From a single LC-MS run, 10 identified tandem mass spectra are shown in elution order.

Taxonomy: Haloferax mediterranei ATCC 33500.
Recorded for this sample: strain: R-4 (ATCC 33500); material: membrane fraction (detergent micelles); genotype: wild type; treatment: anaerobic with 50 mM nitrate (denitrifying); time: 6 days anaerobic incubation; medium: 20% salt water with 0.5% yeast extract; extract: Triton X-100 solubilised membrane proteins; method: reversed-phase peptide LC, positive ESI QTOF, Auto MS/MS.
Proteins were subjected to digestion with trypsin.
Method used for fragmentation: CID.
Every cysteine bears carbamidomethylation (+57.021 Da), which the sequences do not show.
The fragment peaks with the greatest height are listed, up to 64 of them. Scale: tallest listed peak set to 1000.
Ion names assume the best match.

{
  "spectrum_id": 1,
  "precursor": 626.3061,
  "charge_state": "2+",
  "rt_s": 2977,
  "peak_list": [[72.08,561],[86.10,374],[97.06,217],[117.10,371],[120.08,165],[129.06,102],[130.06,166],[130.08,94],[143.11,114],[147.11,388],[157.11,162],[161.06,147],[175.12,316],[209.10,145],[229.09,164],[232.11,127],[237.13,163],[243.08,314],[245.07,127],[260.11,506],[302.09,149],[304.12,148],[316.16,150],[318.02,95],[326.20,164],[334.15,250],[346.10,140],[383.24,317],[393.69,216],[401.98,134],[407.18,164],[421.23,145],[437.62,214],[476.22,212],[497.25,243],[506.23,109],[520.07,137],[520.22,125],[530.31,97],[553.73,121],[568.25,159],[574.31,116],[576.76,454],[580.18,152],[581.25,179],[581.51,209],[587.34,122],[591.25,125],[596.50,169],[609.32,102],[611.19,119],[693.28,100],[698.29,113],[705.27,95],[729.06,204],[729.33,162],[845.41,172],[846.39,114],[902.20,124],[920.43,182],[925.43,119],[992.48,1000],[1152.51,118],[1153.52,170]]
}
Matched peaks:
Imm-V	72.08
Imm-F	120.08
y1	147.11
a2	232.11
b2	260.11
y3	383.24
b3	407.18
y4	530.31
y9-NH3²⁺	568.25
y9²⁺	576.76
y5	587.34
y7	845.41
y8	992.48
y9	1152.51
Best hit: VCFEEGFHVK
P(correct): 90%

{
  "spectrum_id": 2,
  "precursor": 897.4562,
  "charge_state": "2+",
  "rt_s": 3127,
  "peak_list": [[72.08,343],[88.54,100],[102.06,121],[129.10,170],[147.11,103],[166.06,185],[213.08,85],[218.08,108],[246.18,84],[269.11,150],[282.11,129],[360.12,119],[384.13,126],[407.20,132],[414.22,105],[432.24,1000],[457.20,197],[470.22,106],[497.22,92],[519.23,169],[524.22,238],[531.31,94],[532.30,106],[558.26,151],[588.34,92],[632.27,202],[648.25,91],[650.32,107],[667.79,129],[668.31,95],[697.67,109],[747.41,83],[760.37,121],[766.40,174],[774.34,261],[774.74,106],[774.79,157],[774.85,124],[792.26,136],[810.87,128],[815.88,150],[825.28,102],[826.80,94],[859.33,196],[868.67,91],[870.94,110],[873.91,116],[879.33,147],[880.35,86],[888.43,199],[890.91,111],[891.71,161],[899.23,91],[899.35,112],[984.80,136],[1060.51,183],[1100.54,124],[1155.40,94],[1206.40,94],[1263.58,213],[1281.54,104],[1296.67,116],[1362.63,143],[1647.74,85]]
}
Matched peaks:
Imm-V	72.08
y1-H2O	129.10
y1	147.11
b3-H2O	360.12
y4-H2O	414.22
y4	432.24
b9-H2O²⁺	524.22
y5	531.31
y14²⁺	766.40
b15-NH3²⁺	815.88
b7	879.33
precursor-H2O²⁺	888.43
b11	1263.58
b12	1362.63
Best hit: FDDRTDEVSVVVPTSK
P(correct): 90%

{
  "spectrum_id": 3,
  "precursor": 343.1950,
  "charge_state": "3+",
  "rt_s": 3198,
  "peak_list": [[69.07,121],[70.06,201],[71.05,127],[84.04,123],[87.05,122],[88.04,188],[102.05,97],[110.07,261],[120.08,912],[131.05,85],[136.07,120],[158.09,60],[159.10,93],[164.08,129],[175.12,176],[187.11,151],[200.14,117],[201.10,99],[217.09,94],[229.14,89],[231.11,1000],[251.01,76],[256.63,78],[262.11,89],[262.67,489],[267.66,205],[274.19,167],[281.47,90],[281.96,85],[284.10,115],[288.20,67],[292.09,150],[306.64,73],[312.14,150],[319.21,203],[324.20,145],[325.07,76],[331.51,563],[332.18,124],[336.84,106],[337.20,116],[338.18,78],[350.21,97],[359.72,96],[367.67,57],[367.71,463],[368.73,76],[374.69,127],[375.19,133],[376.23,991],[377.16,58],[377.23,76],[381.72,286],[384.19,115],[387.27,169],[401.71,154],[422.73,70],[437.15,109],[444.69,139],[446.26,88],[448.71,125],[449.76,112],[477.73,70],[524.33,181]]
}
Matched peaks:
Imm-N	87.05
a1	102.05
Imm-H	110.07
Imm-F	120.08
y1-NH3	158.09
y1	175.12
y4²⁺	262.67
y2	274.19
y5²⁺	319.21
y6-NH3²⁺	367.71
y6²⁺	376.23
y3	387.27
y7²⁺	449.76
y4	524.33
Best hit: EFNLHIVR
P(correct): 99%

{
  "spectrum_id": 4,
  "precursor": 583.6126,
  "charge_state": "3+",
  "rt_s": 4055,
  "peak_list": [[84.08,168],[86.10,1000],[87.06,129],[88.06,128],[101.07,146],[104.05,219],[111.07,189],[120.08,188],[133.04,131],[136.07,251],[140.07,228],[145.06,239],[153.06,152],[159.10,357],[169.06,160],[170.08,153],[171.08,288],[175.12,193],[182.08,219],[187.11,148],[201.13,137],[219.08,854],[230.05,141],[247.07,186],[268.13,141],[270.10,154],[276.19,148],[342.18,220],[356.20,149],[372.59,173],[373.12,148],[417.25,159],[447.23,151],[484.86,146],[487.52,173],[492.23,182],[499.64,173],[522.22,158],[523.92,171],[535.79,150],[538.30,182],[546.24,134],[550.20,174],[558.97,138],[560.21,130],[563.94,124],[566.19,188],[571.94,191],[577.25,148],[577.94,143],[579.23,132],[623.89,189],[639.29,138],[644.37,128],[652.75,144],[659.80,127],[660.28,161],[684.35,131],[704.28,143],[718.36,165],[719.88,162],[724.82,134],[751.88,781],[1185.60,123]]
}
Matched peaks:
Imm-L/I	86.10
Imm-N	87.06
Imm-Q	101.07
Imm-M	104.05
Imm-F	120.08
y1	175.12
a2	219.08
b2	247.07
y3	417.25
precursor-NH3³⁺	577.94
y5	644.37
y12-CH4SO²⁺	719.88
y12²⁺	751.88
y9	1185.60
Best hit: DMGM(ox)IHQEFNLIER
P(correct): 90%

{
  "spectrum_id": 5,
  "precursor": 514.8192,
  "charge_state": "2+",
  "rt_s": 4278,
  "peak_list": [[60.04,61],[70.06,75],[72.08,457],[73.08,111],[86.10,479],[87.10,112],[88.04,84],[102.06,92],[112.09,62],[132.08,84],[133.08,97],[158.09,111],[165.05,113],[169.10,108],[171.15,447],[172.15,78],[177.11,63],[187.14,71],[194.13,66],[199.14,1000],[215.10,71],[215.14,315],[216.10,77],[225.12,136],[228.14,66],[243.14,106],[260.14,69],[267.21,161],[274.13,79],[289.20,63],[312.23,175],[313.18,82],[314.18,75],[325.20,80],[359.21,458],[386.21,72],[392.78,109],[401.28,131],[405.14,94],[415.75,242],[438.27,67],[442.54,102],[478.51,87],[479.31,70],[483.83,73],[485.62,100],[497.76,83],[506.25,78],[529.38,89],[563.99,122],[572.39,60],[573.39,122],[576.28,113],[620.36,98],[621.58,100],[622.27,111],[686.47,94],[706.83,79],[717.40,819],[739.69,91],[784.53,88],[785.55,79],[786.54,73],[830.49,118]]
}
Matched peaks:
Imm-P	70.06
Imm-V	72.08
Imm-L/I	86.10
Imm-L/I isotope	87.10
Imm-R-NH3	112.09
y1-NH3	158.09
PA internal	169.10
a2	171.15
b2	199.14
b3	312.23
y3-NH3	314.18
y7²⁺	359.21
y8²⁺	415.75
y6	620.36
y7	717.40
y8	830.49
Best hit: VVIPAFAVGR
P(correct): 90%

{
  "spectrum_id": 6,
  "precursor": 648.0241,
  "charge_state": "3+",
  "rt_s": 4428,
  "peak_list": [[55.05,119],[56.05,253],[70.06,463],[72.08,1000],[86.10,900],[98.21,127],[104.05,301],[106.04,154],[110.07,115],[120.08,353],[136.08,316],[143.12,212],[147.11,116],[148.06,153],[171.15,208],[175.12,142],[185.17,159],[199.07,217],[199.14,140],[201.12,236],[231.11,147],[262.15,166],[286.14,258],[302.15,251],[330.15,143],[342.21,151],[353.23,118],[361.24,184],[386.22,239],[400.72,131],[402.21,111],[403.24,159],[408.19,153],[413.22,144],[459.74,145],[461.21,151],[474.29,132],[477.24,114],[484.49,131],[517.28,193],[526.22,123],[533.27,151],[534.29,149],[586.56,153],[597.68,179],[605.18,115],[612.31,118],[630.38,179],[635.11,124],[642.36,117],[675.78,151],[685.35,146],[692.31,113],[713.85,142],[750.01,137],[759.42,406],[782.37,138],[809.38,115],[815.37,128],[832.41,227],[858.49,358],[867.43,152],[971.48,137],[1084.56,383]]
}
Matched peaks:
Imm-V	72.08
Imm-L/I	86.10
y1	147.11
a2	171.15
b2	199.14
y4	474.29
y6	630.38
y7	759.42
y8	858.49
b10	971.48
b11	1084.56
Best hit: VVGGTINNSELVEGVIVDK
P(correct): 90%

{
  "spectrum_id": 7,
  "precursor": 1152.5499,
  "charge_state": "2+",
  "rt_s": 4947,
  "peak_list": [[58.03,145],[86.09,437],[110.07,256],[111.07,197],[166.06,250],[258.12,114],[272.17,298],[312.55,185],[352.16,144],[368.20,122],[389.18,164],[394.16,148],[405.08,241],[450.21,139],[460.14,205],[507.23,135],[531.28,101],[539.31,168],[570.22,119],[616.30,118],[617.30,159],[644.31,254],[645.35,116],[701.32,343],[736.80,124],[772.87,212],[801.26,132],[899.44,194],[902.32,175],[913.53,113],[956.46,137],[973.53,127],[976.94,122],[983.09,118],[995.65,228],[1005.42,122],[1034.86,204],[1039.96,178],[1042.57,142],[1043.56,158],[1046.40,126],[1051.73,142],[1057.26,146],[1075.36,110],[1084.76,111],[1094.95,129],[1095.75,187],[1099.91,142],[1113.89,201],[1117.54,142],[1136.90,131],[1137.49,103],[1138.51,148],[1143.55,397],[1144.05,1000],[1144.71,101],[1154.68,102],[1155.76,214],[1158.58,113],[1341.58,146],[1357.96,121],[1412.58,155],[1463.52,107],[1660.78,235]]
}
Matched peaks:
Imm-L/I	86.09
Imm-H	110.07
y2	272.17
GPYA internal	389.18
b3	394.16
y4	531.28
b5	644.31
b6	701.32
y16²⁺	899.44
y9	1042.57
precursor-H2O²⁺	1143.55
precursor-NH3²⁺	1144.05
b15	1660.78
Best hit: ETYIHGPYADDAVDILCVPR
P(correct): 90%

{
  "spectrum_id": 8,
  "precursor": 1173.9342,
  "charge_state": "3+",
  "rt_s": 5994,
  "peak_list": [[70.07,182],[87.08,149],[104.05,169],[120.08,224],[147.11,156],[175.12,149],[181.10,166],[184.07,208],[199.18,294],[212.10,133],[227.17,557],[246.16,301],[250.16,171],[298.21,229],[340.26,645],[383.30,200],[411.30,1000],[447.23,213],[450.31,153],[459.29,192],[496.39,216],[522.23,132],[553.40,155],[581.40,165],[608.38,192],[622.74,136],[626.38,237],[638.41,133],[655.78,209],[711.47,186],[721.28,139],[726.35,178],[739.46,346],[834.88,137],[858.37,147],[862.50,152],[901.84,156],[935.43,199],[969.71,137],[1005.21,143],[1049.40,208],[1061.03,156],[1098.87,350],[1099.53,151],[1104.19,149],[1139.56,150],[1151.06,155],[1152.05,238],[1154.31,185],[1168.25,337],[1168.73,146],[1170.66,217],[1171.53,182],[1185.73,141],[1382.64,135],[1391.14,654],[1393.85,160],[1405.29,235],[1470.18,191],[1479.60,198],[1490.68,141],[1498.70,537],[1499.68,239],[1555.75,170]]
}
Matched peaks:
Imm-P	70.07
Imm-F	120.08
y1	175.12
y3²⁺	181.10
a2	199.18
b2	227.17
y2	246.16
LLA internal	298.21
b3	340.26
a4	383.30
b4	411.30
a6	553.40
b6	581.40
b7	638.41
a8	711.47
b8	739.46
precursor-NH3³⁺	1168.25
y20²⁺	1171.53
y24-NH3²⁺	1382.64
y24²⁺	1391.14
y26²⁺	1470.18
y27²⁺	1498.70
Best hit: LLLAIGGTPTQLPVENSDADGIHHFWTFQDAR
P(correct): 90%

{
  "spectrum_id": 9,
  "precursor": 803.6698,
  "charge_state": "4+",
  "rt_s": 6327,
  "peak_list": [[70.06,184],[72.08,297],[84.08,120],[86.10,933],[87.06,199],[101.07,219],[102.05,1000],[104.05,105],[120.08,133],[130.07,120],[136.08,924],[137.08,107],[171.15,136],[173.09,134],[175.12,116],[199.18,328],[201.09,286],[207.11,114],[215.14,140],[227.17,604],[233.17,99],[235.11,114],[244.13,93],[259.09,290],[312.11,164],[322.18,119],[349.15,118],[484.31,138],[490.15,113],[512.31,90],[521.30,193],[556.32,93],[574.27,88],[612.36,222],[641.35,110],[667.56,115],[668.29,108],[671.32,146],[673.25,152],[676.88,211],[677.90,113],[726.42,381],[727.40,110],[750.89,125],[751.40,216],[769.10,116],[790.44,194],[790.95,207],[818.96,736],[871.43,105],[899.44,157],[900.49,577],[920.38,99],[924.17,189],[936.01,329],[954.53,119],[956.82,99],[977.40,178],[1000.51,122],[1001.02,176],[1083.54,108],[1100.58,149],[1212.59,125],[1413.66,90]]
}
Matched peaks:
Imm-P	70.06
Imm-V	72.08
Imm-L/I	86.10
Imm-Q	101.07
Imm-E	102.05
Imm-Y	136.08
Imm-Y isotope	137.08
y1	175.12
a2	199.18
AE internal	201.09
AY-CO internal	207.11
b2	227.17
AY internal	235.11
EE internal	259.09
a5	484.31
b5	512.31
y11²⁺	612.36
b6	641.35
y12²⁺	676.88
y13²⁺	726.42
y14²⁺	790.44
y15²⁺	818.96
b8	899.44
y16²⁺	900.49
y17²⁺	936.01
y9	954.53
b10	1083.54
y20²⁺	1100.58
b11	1212.59
Best hit: LLDGLEEELAEEAYGQVELRPGAAELIQR
P(correct): 99%

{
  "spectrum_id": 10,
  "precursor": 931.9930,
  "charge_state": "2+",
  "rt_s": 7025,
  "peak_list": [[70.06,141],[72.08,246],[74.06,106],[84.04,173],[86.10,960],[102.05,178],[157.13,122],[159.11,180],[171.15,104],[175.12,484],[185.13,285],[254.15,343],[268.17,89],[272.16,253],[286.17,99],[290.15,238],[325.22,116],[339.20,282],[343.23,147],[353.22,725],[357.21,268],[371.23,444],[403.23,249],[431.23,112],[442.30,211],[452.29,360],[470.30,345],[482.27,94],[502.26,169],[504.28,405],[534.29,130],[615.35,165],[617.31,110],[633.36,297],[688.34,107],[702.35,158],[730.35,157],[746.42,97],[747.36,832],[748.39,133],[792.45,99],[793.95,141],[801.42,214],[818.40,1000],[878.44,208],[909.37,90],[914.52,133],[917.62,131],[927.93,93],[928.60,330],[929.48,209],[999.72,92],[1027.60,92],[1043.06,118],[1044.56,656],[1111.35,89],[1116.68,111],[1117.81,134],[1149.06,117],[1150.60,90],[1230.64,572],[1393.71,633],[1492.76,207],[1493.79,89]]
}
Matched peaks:
Imm-V	72.08
Imm-L/I	86.10
Imm-E	102.05
a2	157.13
y1	175.12
b2	185.13
b3-H2O	254.15
b3	272.16
y2	290.15
b4-H2O	353.22
b4	371.23
y3	403.23
a5	442.30
b5-H2O	452.29
b5	470.30
y4	504.28
b6-H2O	615.35
b6	633.36
y11-H2O²⁺	688.34
y6	747.36
b7-H2O	801.42
y7	818.40
b8-H2O	914.52
b9-H2O	1027.60
y9	1044.56
y10	1230.64
y11	1393.71
y12	1492.76
Best hit: ALSVVYWLLANETLDR
P(correct): 90%